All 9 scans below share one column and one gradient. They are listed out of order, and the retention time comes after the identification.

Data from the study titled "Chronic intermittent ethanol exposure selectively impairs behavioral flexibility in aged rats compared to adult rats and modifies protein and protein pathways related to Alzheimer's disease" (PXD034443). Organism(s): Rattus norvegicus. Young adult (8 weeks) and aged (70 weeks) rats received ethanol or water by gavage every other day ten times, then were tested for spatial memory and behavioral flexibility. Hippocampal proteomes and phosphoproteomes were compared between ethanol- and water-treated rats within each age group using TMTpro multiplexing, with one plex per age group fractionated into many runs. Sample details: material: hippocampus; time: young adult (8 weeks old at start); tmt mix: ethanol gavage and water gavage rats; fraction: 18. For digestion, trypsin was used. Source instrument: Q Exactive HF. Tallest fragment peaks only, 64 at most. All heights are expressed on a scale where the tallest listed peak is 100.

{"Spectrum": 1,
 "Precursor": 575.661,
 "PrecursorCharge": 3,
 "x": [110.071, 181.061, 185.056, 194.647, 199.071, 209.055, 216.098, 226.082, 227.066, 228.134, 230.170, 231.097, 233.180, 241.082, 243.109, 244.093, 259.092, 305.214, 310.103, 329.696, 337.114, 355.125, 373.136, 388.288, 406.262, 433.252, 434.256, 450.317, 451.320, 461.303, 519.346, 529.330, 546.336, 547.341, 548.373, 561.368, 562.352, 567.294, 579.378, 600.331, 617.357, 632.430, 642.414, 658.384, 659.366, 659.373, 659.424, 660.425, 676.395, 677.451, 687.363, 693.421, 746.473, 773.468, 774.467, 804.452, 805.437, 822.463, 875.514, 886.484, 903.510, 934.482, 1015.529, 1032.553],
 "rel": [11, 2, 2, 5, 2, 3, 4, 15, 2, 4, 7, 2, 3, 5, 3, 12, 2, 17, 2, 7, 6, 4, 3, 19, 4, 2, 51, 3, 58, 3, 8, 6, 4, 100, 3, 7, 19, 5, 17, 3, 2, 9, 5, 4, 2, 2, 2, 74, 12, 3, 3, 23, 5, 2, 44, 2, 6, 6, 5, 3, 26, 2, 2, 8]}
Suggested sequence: [+304.2071]-ELLNEENQK[+304.2071]
Match probability: 99%
Matched peaks: 547.341 = b2, 660.425 = b3, 451.320 = y1, 434.256 = b1, 774.467 = b4, 903.510 = b5, 693.421 = y3, 562.352 = y2-NH3, 305.214 = tag ion, 579.378 = y2, 226.082 = internal NE-H2O, 676.395 = y3-NH3, 244.093 = internal NE, 632.430 = a3, 519.346 = a2, 1032.553 = b6, 561.368 = y2-H2O, 529.330 = b2-H2O, 805.437 = y4-NH3, 822.463 = y4, 241.082 = internal EE-H2O, 875.514 = a5, 746.473 = a4, 642.414 = b3-H2O, 406.262 = a1, 216.098 = internal NE-CO, 355.125 = internal NEE-H2O, 228.134 = internal LN, 373.136 = internal NEE, 243.109 = internal NQ, 886.484 = b5-NH3, 804.452 = y4-H2O, 259.092 = internal EE, 934.482 = y5-NH3, 231.097 = internal EE-CO, 1015.529 = b6-NH3
RT (min): 48.8

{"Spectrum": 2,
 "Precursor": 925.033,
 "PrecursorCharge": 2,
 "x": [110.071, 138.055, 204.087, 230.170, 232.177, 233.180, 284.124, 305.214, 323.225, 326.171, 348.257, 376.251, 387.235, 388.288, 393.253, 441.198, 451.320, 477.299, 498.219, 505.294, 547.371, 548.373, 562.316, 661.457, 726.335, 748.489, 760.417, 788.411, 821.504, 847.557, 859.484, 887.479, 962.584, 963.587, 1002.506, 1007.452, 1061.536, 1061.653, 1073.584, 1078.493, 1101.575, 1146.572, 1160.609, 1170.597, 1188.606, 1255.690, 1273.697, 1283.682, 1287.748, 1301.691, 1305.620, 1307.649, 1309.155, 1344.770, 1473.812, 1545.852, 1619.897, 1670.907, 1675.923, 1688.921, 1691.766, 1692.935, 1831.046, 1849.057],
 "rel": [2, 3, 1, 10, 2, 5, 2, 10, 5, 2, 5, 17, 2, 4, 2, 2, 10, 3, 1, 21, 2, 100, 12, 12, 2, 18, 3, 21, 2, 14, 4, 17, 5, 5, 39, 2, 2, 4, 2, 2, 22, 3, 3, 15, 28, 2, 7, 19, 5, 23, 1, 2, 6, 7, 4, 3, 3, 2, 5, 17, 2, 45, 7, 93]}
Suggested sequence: [+304.2071]-AEGPEVDVSLPK[+304.2071]
Match probability: 99%
Matched peaks: 548.373 = y2, 1849.057 = precursor, 1002.506 = b7, 1188.606 = b9, 1301.691 = b10, 1101.575 = b8, 505.294 = b2, 788.411 = b5, 1283.682 = b10-H2O, 748.489 = y4, 887.479 = b6, 376.251 = b1, 1170.597 = b9-H2O, 847.557 = y5, 562.316 = b3, 661.457 = y3, 305.214 = tag ion, 451.320 = y1, 1344.770 = y10, 1273.697 = a10, 348.257 = a1, 963.587 = y6 iso1, 1287.748 = y9, 962.584 = y6, 859.484 = a6, 1061.653 = y7, 1473.812 = y11, 1160.609 = a9, 477.299 = a2, 760.417 = a5, 441.198 = internal PEVD, 1073.584 = a8, 326.171 = internal PEV, 284.124 = internal EGP
RT (min): 68.0

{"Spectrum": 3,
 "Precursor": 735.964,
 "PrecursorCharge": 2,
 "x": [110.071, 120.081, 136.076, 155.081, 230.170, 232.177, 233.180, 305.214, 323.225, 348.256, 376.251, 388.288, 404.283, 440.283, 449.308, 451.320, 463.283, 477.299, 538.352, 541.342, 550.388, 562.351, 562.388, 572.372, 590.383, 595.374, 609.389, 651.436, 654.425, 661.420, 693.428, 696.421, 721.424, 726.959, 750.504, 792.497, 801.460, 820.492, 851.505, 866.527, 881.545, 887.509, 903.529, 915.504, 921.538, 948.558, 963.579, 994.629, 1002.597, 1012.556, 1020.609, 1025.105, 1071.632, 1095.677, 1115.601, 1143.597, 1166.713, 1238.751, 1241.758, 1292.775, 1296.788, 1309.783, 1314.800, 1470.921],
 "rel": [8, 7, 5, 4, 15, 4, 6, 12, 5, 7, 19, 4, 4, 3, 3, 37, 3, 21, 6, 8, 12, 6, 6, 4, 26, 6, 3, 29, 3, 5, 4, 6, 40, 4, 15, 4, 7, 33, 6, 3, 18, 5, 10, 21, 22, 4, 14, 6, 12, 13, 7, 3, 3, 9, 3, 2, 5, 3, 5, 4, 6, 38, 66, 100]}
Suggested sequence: [+304.2071]-ATIMVTVK[+304.2071]
Match probability: 99%
Matched peaks: 1470.921 = precursor, 721.424 = b4, 451.320 = y1, 820.492 = b5, 651.436 = y3, 590.383 = b3, 921.538 = b6, 477.299 = b2, 376.251 = b1, 881.545 = y5, 750.504 = y4, 305.214 = tag ion, 1002.597 = b7-H2O, 550.388 = y2, 903.529 = b6-H2O, 1095.677 = y7, 1020.609 = b7, 348.256 = a1, 994.629 = y6, 562.388 = a3, 572.372 = b3-H2O, 726.959 = precursor-H2O²⁺, 693.428 = a4, 792.497 = a5, 449.308 = a2
RT (min): 65.7

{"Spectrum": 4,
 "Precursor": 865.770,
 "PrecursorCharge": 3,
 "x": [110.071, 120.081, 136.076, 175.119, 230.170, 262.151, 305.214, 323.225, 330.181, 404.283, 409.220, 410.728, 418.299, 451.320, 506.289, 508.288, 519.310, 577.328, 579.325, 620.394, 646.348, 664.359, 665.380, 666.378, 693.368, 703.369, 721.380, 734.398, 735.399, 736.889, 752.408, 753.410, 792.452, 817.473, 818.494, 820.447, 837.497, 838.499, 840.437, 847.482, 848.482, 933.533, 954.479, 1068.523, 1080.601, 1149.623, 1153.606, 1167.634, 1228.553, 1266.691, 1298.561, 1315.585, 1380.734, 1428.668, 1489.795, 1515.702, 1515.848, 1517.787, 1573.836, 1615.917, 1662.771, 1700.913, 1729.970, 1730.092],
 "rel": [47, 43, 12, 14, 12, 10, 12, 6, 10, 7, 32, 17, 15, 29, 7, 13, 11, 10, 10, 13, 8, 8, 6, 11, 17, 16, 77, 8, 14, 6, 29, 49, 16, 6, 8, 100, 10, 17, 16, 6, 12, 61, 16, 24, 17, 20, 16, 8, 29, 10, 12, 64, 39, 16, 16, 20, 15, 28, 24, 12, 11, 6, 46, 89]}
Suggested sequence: [+304.2071]-NSASGVLFSLSC[+57.0215]NNFNAVFSR
Match probability: 99%
Matched peaks: 820.447 = b6, 721.380 = b5, 1315.585 = y11, 933.533 = b7, 120.081 = imm. F, 409.220 = y3, 1228.553 = y10, 1068.523 = y9, 1515.702 = y13, 1149.623 = b9-H2O, 693.368 = y6, 1080.601 = b8, 840.437 = y7, 703.369 = b5-H2O, 1428.668 = y12, 954.479 = y8, 792.452 = a6, 175.119 = y1, 508.288 = y4, 305.214 = tag ion, 1298.561 = y11-NH3, 1662.771 = y14, 579.325 = y5, 262.151 = y2, 577.328 = b3, 646.348 = b4-H2O, 664.359 = b4, 1167.634 = b9, 506.289 = b2
RT (min): 94.6

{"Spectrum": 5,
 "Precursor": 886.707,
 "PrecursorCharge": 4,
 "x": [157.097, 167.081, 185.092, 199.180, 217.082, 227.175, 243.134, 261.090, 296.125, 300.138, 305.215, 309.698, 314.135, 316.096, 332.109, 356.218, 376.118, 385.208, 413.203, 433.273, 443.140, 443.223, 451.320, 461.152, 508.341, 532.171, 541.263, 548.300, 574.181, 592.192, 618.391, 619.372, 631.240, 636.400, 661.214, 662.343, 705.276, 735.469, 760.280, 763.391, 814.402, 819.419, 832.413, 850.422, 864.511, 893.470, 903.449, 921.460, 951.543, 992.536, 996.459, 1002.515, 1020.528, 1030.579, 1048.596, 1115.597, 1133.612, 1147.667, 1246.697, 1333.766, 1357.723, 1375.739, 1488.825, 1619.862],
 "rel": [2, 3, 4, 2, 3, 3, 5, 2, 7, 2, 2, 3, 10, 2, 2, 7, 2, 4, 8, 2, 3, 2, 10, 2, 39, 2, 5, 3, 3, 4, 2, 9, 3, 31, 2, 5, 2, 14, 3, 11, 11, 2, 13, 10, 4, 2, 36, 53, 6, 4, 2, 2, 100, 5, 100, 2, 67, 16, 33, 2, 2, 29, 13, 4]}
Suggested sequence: [+304.2071]-QDNTSAVLLELMEDTDMSVVPSEVQGK[+304.2071]
Match probability: 99%
Matched peaks: 1020.528 = b7, 1048.596 = y7, 1133.612 = b8, 921.460 = b6, 508.341 = y2, 903.449 = b6-H2O, 1246.697 = b9, 636.400 = y3, 1375.739 = b10, 1147.667 = y8, 735.469 = y4, 832.413 = b5-H2O, 1488.825 = b11, 763.391 = b4, 314.135 = internal PSE, 451.320 = y1, 850.422 = b5, 619.372 = y3-NH3, 413.203 = internal VPSE, 296.125 = internal PSE-H2O, 356.218 = internal LLE, 951.543 = y6, 243.134 = internal LE, 1030.579 = y7-H2O, 541.263 = internal PSEVQ, 662.343 = b3, 864.511 = y5, 992.536 = a7, 185.092 = internal PS, 1619.862 = b12, 227.175 = internal LL, 548.300 = b2, 217.082 = internal DT, 167.081 = internal PS-H2O, 461.152 = internal EDTD, 1002.515 = b7-H2O, 893.470 = a6, 1333.766 = y10, 332.109 = internal DTD, 376.118 = internal MED, 261.090 = internal ME, 1115.597 = b8-H2O, 433.273 = b1, 305.215 = tag ion, 199.180 = internal LL-CO, 618.391 = y3-H2O, 1357.723 = b10-H2O, 157.097 = internal PS-CO
RT (min): 104.5

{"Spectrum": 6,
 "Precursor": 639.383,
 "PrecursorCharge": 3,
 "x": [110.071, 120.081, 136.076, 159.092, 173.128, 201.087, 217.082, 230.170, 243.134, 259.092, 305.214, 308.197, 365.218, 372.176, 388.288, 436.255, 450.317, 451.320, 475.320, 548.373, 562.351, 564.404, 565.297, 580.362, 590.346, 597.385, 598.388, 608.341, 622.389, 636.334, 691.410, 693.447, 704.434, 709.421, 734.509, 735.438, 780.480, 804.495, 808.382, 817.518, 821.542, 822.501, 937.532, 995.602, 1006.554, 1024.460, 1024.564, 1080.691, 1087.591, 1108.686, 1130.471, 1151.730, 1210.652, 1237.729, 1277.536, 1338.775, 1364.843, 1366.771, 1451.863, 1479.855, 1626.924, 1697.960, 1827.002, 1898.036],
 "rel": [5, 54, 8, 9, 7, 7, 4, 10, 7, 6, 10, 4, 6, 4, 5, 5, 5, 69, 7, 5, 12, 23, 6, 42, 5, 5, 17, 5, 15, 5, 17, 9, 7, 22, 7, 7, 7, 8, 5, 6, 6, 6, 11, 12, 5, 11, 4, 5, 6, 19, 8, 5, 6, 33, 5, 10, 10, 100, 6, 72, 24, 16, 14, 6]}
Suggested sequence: [+304.2071]-GLFSLDSASGLLK[+304.2071]
Match probability: 99%
Matched peaks: 451.320 = y1, 120.081 = imm. F, 564.404 = y2, 709.421 = b4, 691.410 = b4-H2O, 622.389 = b3, 937.532 = b6, 305.214 = tag ion, 804.495 = b5-H2O, 475.320 = b2, 734.509 = y4, 822.501 = b5, 821.542 = y5, 1006.554 = b7-H2O, 1024.564 = b7
RT (min): 93.7

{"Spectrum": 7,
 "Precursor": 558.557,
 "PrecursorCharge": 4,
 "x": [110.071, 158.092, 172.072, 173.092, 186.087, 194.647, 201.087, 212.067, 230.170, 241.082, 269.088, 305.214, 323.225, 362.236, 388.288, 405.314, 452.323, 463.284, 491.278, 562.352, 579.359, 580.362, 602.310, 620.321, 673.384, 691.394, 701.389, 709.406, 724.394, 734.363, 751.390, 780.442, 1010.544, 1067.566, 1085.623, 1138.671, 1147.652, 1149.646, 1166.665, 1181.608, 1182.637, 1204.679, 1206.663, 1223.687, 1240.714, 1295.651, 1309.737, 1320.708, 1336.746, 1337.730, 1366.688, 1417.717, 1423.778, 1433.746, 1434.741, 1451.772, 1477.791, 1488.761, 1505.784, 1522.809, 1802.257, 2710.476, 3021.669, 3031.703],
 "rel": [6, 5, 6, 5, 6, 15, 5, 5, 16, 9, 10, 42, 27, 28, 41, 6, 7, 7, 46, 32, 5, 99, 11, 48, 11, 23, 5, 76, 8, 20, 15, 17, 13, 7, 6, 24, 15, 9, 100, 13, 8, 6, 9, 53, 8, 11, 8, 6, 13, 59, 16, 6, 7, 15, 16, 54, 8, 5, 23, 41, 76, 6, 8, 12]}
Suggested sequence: [+304.2071]-GEENK[+304.2071]GNNAEEK[+304.2071]
Match probability: 99%
Matched peaks: 1166.665 = b5, 580.362 = y2, 709.406 = y3, 1337.730 = b7, 1451.772 = b8, 1223.687 = b6, 620.321 = b3, 491.278 = b2, 305.214 = tag ion, 1522.809 = b9, 562.352 = y2-H2O, 362.236 = b1, 1138.671 = a5, 691.394 = y3-H2O, 1505.784 = b9-NH3, 734.363 = b4, 780.442 = y4, 1434.741 = b8-NH3, 602.310 = b3-H2O, 1206.663 = b6-NH3, 1149.646 = b5-NH3, 1309.737 = a7, 463.284 = a2, 1423.778 = a8, 1320.708 = b7-NH3, 172.072 = internal GN, 186.087 = internal NA, 158.092 = internal NA-CO, 201.087 = internal AE, 173.092 = internal AE-CO
RT (min): 27.1

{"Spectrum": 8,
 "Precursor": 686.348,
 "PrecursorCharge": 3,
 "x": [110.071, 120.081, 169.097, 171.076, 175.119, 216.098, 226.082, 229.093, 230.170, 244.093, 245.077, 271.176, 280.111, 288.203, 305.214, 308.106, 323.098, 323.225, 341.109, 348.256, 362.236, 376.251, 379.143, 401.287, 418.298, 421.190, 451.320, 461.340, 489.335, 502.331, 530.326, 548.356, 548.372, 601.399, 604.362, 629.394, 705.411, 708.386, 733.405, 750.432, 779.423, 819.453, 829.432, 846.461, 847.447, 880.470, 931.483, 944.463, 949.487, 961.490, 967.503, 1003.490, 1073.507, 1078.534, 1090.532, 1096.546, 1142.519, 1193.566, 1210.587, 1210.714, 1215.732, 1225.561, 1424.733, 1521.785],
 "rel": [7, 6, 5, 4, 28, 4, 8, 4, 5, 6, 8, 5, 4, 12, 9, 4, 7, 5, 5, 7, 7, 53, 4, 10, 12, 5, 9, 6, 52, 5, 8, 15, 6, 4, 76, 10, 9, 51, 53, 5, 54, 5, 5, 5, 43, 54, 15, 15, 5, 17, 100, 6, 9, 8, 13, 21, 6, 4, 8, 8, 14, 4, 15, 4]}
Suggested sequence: [+304.2071]-AIDENNESTAC[+57.0215]FLIR
Match probability: 99%
Matched peaks: 967.503 = y8, 604.362 = b3, 779.423 = y6, 880.470 = y7, 376.251 = b1, 733.405 = b4, 489.335 = b2, 708.386 = y5, 847.447 = b5, 175.119 = y1, 1096.546 = y9, 961.490 = b6, 548.356 = y4, 944.463 = b6-NH3, 1090.532 = b7, 288.203 = y2, 401.287 = y3, 705.411 = a4, 305.214 = tag ion, 1073.507 = b7-NH3, 226.082 = internal EN-H2O, 1078.534 = y9-H2O, 1210.587 = y10, 245.077 = internal DE, 348.256 = a1, 461.340 = a2, 120.081 = imm. F, 244.093 = internal EN, 819.453 = a5, 421.190 = internal C[+57.0215]FL, 949.487 = y8-H2O, 829.432 = b5-H2O, 271.176 = y2-NH3, 308.106 = internal C[+57.0215]F, 379.143 = internal AC[+57.0215]F, 280.111 = internal C[+57.0215]F-CO, 1193.566 = y10-NH3, 229.093 = internal NN, 216.098 = internal EN-CO
RT (min): 70.6

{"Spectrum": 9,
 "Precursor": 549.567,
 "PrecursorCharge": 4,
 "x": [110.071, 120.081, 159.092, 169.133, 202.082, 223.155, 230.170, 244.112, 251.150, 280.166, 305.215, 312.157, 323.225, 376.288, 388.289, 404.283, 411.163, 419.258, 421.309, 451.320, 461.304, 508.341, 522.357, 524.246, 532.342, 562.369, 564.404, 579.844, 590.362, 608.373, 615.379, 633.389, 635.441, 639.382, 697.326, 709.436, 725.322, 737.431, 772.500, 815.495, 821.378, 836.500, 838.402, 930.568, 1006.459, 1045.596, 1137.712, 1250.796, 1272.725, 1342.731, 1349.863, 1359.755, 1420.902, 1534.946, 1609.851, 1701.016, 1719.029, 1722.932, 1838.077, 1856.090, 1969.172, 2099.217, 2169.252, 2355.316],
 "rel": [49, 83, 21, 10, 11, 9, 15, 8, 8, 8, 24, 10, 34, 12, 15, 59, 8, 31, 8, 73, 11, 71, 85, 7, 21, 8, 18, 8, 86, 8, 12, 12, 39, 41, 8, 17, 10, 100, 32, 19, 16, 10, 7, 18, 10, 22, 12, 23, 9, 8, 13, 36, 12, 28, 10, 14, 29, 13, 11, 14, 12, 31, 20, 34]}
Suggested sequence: [+304.2071]-VWFVSNIDGTHIAK[+304.2071]
Match probability: 99%
Matched peaks: 737.431 = b3, 590.362 = b2, 522.357 = y2, 120.081 = imm. F, 451.320 = y1, 404.283 = b1, 110.071 = imm. H, 635.441 = y3, 1359.755 = y10, 772.500 = y4, 305.215 = tag ion, 1045.596 = y7, 159.092 = imm. W, 930.568 = y6, 709.436 = a3, 376.288 = a1, 202.082 = internal SN, 836.500 = b4, 1272.725 = y9, 223.155 = internal HI-CO, 411.163 = internal DGTH, 562.369 = a2, 579.844 = y8²⁺, 1342.731 = y10-NH3, 251.150 = internal HI
RT (min): 77.6